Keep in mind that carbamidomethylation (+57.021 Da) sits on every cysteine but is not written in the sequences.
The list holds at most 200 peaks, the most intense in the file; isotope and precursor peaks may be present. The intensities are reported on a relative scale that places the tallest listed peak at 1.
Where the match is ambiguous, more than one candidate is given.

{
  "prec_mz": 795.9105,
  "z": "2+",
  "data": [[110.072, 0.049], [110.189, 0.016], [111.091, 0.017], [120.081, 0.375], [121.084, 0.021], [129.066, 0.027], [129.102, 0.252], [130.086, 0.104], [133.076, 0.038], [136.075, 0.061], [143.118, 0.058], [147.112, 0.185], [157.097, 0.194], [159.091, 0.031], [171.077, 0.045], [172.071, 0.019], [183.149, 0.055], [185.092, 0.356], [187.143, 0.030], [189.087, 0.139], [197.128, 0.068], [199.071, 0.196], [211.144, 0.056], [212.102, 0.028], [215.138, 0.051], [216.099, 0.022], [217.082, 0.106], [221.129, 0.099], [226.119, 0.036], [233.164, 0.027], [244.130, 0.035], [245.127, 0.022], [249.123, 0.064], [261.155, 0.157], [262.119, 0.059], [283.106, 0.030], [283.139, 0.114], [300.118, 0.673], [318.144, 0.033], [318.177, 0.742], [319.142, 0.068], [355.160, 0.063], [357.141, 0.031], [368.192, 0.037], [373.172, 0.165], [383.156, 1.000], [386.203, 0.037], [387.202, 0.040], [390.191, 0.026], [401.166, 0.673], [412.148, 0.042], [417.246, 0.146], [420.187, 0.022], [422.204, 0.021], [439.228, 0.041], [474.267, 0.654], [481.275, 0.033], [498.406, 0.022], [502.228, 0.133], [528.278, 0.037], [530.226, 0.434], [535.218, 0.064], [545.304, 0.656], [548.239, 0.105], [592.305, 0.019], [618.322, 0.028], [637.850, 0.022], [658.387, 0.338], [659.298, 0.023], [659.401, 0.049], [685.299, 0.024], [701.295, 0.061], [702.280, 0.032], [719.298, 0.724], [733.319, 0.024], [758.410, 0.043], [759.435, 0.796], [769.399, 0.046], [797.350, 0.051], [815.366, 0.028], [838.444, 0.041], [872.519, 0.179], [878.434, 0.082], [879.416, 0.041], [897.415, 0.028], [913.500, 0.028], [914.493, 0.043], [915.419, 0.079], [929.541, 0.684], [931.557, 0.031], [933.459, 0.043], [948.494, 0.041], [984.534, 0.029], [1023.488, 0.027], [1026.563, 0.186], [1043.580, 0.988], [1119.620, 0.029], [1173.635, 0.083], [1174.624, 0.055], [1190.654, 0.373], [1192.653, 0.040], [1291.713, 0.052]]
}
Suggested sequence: [+27.9949]-GVDTFNGLTLAGVGNK
Confidence: 0.90
Elemental formula: C69H111N19O24 | Error: +0.9 ppm | Matched intensity: 84% | Neutral mass: 1589.806 Da | Order not shown by the fragments: G1-V2
Ions assigned: 147.112 (y1), 261.155 (y2), 318.177 (y3), 417.246 (y4), 474.267 (y5), 545.304 (y6), 658.387 (y7), 759.435 (y8), 872.519 (y9), 929.541 (y10), 1043.580 (y11), 1190.654 (y12), 185.092 (b2), 300.118 (b3), 401.166 (b4), 548.239 (b5), 719.298 (b7), 129.102 (y1-H2O), 130.086 (y1-NH3), 244.130 (y2-NH3), 528.278 (y6-NH3), 1026.563 (y11-NH3), 1173.635 (y12-NH3), 383.156 (b4-H2O), 530.226 (b5-H2O), 701.295 (b7-H2O), 915.419 (b9-H2O), 157.097 (a2), 373.172 (a4), 129.066 (internal AG), 172.071 (internal NG), 187.143 (internal LT-CO), 189.087 (internal DT-CO), 197.128 (internal LT-H2O), 199.071 (internal DT-H2O), 215.138 (internal LT), 217.082 (internal DT), 221.129 (internal TF-CO), 249.123 (internal TF), 262.119 (internal FN), 319.142 (internal FNG), 386.203 (internal NGLT), 420.187 (internal TFNG), 120.081 (Imm-F), 121.084 (Imm-F M+1)

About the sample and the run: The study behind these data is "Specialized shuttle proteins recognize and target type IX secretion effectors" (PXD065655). organism=Flavobacterium johnsoniae. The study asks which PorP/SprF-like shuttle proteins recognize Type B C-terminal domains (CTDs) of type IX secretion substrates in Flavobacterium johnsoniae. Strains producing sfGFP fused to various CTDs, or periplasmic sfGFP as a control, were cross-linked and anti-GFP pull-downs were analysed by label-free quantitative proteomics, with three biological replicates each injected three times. The sample: strain: CJ1827 (streptomycin-resistant derivative of ATCC 17061); material: cell lysate; medium: Casitone Yeast Extract (CYE); extract: anti-GFP co-immunoprecipitation after DSSO cross-linking. Digestion enzyme: trypsin. MS instrument: Q Exactive Plus. The peak lists were processed by MaxQuant, which moves fragments of known charge to their 1+ m/z.